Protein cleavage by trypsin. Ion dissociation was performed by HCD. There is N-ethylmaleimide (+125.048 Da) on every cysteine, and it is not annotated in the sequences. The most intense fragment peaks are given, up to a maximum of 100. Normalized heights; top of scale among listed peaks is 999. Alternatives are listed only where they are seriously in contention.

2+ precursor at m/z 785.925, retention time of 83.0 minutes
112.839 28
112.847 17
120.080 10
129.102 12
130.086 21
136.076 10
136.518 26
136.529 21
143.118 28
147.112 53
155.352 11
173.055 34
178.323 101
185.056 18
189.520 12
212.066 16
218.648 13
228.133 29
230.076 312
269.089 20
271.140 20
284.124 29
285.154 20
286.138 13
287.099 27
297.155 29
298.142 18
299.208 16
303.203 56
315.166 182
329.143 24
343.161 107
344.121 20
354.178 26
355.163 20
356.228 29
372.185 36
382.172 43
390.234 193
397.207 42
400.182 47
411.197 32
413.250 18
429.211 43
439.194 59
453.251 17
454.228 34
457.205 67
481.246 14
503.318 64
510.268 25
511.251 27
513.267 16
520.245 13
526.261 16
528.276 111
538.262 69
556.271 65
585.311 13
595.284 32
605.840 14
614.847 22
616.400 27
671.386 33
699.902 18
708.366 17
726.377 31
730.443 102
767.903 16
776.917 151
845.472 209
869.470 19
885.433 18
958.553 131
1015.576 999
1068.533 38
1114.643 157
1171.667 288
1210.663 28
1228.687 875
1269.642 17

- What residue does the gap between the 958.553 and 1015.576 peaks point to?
  Here the gap is 57.023, a match for glycine (G) with its residue mass of 57.021.

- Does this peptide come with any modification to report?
  Nope.

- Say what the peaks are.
  129.102 -> y(1)-H2O; 130.086 -> y(1)-NH3; 147.112 -> y(1); 173.055 -> b(2); 212.066 -> b(3)-H2O; 228.133 -> int. NL; 230.076 -> b(3); 271.140 -> int. GGVG; 285.154 -> int. GGIG; 286.138 -> int. GLD; 303.203 -> y(3); 315.166 -> a(4); 343.161 -> b(4); 372.185 -> a(5); 382.172 -> b(5)-H2O; 390.234 -> y(4); 400.182 -> b(5); 429.211 -> a(6); 439.194 -> b(6)-H2O; 457.205 -> b(6); 503.318 -> y(5); 528.276 -> a(7); 538.262 -> b(7)-H2O; 556.271 -> b(7); 595.284 -> b(8)-H2O; 605.840 -> y(13)-H2O++; 614.847 -> y(13)++; 616.400 -> y(6); 671.386 -> y(14)++; 699.902 -> y(15)++; 708.366 -> b(9)-H2O; 726.377 -> b(9); 730.443 -> y(7); 776.917 -> prec-H2O++; 845.472 -> y(8); 958.553 -> y(9); 1015.576 -> y(10); 1068.533 -> b(12); 1114.643 -> y(11); 1171.667 -> y(12); 1228.687 -> y(13)

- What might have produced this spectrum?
  DGGIGGVGLDNLISGVK
Match confidence: 0.99

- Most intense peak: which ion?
  What appears at m/z 1015.576 is y(10), namely the last 10 residues (GLDNLISGVK), charge 1+.

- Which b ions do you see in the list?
  b2, b3, b4, b5, b6, b7, b9 and b12.

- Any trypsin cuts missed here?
  No missed cleavages.